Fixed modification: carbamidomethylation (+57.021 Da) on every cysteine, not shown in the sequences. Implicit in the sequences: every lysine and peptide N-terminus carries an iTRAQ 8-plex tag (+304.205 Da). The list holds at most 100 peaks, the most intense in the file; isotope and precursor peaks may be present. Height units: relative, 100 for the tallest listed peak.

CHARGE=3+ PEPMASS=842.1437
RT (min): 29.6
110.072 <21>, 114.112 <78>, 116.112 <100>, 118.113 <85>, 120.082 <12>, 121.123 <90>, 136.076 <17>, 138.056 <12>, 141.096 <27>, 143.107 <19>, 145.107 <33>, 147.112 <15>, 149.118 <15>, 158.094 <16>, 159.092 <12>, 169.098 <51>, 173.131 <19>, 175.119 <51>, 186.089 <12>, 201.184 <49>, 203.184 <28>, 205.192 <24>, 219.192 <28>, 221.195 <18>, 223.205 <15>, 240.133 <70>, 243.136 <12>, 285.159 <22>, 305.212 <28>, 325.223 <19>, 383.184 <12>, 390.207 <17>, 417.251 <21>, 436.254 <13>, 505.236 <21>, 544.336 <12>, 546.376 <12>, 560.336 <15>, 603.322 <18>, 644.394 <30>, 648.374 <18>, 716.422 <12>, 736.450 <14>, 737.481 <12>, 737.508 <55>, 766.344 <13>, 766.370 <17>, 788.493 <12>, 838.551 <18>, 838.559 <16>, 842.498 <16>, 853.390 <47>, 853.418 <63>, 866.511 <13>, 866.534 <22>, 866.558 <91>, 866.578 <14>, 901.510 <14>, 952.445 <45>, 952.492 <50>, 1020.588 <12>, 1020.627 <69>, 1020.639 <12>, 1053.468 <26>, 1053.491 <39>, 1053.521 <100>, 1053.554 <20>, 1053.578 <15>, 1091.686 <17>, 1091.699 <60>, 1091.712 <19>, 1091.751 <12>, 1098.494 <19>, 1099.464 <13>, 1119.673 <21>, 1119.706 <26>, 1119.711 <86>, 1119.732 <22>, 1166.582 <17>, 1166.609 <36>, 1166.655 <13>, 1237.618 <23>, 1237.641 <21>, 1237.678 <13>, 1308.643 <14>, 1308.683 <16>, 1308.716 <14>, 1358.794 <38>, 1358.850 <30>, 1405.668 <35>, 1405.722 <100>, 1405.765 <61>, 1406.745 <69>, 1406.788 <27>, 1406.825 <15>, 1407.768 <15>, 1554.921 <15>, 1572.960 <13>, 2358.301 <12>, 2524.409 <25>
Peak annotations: 175.119 y1 | 417.251 y3 | 603.322 y5 | 766.370 y6 | 853.418 y7 | 952.492 y8 | 1053.521 y9 | 1166.609 y10 | 1237.641 y11 | 1308.683 y12 | 1405.722 y13 | 737.508 b1 | 866.558 b2 | 1020.627 b4 | 1119.706 b5 | 644.394 b7^2 | 1358.850 b8 | 736.450 b9^2 | 1572.960 b10 | 158.094 y1-17 | 1554.921 b10-18 | 1166.655 b17-18^2 | 838.559 a2 | 1091.699 a5 | 240.133 PAA internal | 136.076 Y immonium | 305.212 cleaved tag | 114.112 reporter ion | 116.112 reporter ion | 118.113 reporter ion
Match: KEPGVPAAITVSYGELER
Est. probability: 99%
PTMs: only the fixed ones
Formula: C99[13C]14H186N28[15N]2O34
Precursor error: -2.6 ppm
Backbone bonds with an ion: 14 of 17
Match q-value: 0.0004
Protein: Myosin heavy chain 14 (MYH14, A0ABI8A7B1)
Order not shown by the fragments: P3-G4, G14-E15, L16-E17

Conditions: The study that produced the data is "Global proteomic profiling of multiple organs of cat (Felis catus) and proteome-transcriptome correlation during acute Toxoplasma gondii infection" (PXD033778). Organism(s): Felis catus. Conditions of this sample: time: 7 days post-infection. Proteolytic enzyme: trypsin. Analysis was carried out on TripleTOF 5600.